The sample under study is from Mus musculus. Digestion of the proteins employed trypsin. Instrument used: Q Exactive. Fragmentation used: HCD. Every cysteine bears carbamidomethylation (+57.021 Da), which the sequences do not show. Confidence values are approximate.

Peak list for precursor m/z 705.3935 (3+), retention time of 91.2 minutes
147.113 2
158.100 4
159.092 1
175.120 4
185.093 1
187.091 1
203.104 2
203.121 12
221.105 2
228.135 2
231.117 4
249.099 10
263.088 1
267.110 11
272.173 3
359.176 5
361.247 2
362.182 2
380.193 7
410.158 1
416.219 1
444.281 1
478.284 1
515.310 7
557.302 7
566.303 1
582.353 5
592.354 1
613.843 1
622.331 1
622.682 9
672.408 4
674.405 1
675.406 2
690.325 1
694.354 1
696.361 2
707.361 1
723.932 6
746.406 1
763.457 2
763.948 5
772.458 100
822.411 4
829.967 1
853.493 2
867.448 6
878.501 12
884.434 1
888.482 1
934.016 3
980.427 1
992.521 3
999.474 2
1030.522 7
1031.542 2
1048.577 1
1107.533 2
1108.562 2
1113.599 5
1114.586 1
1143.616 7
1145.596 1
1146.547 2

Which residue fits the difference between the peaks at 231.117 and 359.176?
Subtraction gives 128.059, which matches the residue mass of glutamine (Q) (128.059).

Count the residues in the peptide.
It contains 20 residues.

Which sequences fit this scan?
1. MVQPDPPANLVVSAIPGRPR - 99%

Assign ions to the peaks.
772.458 [y15 2+] | 878.501 [y17 2+] | 203.121 [a2] | 380.193 [internal PPAN] | 723.932 [y14 2+] | 582.353 [y5] | 763.948 [y15-NH3 2+] | 359.176 [b3] | 231.117 [b2] | 175.120 [y1] | 272.173 [y2] | 934.016 [y18-NH3 2+] | 228.135 [internal VQ] | 675.406 [y13 2+] | 763.457 [y15-H2O 2+] | 829.967 [y16 2+]